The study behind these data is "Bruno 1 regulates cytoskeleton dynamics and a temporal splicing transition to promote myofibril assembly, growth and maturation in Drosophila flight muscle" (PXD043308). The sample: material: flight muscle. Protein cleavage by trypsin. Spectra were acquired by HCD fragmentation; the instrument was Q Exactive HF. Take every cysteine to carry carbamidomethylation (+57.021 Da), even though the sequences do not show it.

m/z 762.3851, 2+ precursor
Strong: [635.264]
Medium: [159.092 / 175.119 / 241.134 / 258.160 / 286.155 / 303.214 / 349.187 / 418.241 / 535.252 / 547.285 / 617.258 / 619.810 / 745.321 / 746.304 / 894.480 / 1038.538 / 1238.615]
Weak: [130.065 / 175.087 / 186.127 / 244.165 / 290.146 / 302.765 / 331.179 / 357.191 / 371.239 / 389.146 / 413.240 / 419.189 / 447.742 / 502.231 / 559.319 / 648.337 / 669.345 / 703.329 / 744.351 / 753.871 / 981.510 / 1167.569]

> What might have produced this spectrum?
  WVAEGSPTHSTPVR | 99%

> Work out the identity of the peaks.
159.092 -> Imm-W, 175.119 -> y1, 258.160 -> a2, 286.155 -> b2, 357.191 -> b3, 371.239 -> y3, 447.742 -> y8^2, 559.319 -> y5, 619.810 -> y12^2, 669.345 -> y13^2, 753.871 -> parent-17^2, 894.480 -> y8, 981.510 -> y9, 1038.538 -> y10, 1167.569 -> y11, 1238.615 -> y12

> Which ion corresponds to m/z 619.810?
mz=619.810; ion=y12^2; description=the last 12 residues (AEGSPTHSTPVR), charge 2+

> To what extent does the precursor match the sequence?
The expected m/z is 762.3837, making the error +1.8 ppm.

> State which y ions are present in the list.
y1, y3, y5, y8, y9, y10, y11, y12 and y13.